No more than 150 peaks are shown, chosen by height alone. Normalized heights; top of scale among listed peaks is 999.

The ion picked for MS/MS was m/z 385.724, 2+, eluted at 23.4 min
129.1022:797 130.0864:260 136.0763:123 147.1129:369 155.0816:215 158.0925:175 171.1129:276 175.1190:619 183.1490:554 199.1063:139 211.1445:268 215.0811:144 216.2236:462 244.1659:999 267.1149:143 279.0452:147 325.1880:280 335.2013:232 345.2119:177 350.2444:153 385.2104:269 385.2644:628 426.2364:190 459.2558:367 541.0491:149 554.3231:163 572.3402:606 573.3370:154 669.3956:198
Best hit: TPLNTPK
Estimated probability: 0.98
Modifications: none
Molecular formula: C34H59N9O11
Calculated mass: 769.4334 Da
Intensity explained: 63%
Bonds covered: 6 of 6
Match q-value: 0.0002
Order taken from the database: none
Annotated peaks: 244.1659 = y2, 129.1022 = y1-H2O, 572.3402 = y5, 183.1490 = int(PL-CO), 147.1129 = y1, 459.2558 = y4, 325.1880 = int(PLN), 171.1129 = a2, 211.1445 = int(PL), 130.0864 = y1-NH3, 335.2013 = y6 2+, 669.3956 = y6, 426.2364 = b4, 345.2119 = y3, 554.3231 = y5-H2O, 199.1063 = b2

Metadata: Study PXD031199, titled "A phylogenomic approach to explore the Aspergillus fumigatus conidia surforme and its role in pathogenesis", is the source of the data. Trypsin shaving of 1e9 conidia for 5 min at 37 C, filtered, acidified, dried; nanoLC (C18, 90 min gradient) on Q Exactive HF, Top15 DDA, positive mode. The proteins had been digested by trypsin. Spectrometer: Q Exactive HF.